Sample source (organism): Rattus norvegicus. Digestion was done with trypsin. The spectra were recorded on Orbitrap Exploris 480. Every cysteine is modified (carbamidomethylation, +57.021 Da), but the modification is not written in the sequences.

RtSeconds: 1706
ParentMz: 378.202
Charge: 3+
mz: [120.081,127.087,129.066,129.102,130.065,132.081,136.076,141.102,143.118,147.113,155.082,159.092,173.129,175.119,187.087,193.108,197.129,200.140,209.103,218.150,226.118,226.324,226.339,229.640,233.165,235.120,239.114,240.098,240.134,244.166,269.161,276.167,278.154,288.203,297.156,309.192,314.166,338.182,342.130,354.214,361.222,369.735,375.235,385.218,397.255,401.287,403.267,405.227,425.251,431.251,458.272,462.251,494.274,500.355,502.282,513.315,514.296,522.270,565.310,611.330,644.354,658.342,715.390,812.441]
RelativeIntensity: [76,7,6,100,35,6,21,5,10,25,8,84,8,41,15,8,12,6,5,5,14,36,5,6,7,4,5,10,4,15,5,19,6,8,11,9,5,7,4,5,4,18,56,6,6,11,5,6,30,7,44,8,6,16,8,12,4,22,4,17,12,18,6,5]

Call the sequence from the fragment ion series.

The precursor sits at m/z 378.202 with charge 3+, so the neutral mass is 1131.584 Da.

y ladder, read from the C-terminal end, beginning with water plus a proton (19.018):
y1 175.119: +156.101 = R
y2 276.167: +101.048 = T
y3 375.235: +99.068 = V
y4 522.270: +147.035 = M(+15.99)
Last y -> MH+ (whole peptide): 610.32 = an unread stretch

b series, read from the N-terminus, beginning at a proton (1.007):
b2 200.140: +199.133 = a mass that would fit A + K
b4 354.214: +154.074 = a mass that would fit G + P
b5 425.251: +71.037 = A
b6 611.330: +186.079 = W

The steps fix [199.133][154.074]AWM(+15.99)VTR, where a mass stands for residues that they leave open.

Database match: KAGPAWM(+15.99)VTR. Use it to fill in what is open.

The gap of 199.133 is KA, calculated 199.132.
The gap of 154.074 is GP, calculated 154.074.
The peptide's calculated mass is 1131.586 Da.

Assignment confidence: high, 99%
Fragment ions: b(3)-H2O++ 120.081 | imm W 159.092 | y(1) 175.119 | b(2) 200.140 | internal AGP 226.118 | b(3)-NH3 240.134 | y(2) 276.167 | internal AGPA 297.156 | b(4) 354.214 | y(3) 375.235 | a(5) 397.255 | b(5) 425.251 | y(4)-CH4SO 458.272 | y(4) 522.270 | b(6) 611.330 | y(5)-CH4SO 644.354 | y(6)-CH4SO 715.390 | y(7)-CH4SO 812.441